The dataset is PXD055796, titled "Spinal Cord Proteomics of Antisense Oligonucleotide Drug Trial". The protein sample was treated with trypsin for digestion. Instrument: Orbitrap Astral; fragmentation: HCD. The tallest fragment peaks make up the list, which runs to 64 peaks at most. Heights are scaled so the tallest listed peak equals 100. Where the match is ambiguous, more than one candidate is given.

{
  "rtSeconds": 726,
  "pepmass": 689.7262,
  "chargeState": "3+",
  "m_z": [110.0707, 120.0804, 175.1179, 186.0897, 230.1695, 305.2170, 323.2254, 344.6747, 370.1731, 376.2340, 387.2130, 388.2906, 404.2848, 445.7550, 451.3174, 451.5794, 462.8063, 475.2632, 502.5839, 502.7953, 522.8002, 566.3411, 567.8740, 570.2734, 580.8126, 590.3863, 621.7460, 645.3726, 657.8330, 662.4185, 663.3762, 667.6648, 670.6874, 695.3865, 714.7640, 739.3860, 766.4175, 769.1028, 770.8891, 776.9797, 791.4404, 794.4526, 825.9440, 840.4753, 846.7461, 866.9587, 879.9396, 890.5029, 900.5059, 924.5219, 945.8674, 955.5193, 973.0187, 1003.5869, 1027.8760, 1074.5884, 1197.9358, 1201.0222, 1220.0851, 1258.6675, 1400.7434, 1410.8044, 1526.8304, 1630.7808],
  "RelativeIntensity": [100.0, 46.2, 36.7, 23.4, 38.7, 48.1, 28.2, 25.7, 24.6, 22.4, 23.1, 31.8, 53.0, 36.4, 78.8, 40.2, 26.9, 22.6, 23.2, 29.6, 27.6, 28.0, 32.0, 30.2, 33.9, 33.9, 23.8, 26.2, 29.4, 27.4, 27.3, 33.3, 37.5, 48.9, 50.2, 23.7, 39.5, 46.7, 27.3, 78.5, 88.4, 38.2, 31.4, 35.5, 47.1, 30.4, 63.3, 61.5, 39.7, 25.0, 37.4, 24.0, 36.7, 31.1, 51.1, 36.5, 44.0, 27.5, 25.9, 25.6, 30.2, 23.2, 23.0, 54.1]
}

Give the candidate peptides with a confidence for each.
[TMTpro]-AWTQVLLGQAEDK[TMTpro]
Assignment confidence: 99%

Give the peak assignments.
451.3174 is y1, 566.3411 is y2, 695.3865 is y3, 766.4175 is y4, 663.3762 is b3, 791.4404 is b4, 890.5029 is b5, 1003.5869 is b6

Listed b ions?
b3, b4, b5 and b6.

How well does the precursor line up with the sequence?
Theoretical m/z 689.7292; mass error -4.3 ppm.

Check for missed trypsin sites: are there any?
Zero.

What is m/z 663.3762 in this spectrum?
At m/z 663.3762 the ion is b3, which denotes the first 3 residues (AWT), charge 1+.